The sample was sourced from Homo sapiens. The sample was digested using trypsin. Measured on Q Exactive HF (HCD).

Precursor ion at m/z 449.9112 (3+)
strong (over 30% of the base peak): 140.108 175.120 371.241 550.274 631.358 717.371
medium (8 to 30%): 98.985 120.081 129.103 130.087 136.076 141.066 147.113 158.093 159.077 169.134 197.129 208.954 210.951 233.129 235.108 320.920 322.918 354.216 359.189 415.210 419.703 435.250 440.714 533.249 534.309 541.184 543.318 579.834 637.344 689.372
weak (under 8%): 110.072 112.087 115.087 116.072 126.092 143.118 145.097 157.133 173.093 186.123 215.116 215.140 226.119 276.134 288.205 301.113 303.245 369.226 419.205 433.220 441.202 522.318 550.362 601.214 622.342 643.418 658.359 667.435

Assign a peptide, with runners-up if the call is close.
{"DFRNK(prop)PYPVR": 0.90}

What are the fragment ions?
371.24 y3, 175.12 y1, 631.36 y5, 717.37 b5, 359.19 b5++, 534.31 y4, 120.08 imm(F), 354.22 y3-NH3, 689.37 a5, 533.25 b4, 235.11 a2, 543.32 y8++, 158.09 y1-NH3, 136.08 imm(Y), 112.09 imm(R-NH3), 419.21 b3, 186.12 y3++

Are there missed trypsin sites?
The chain stayed uncut after R3, which makes 1.

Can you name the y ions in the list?
y1, y3, y4, y5 and y8.

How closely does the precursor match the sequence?
theoretical_mz=449.9104; error=+1.7 ppm.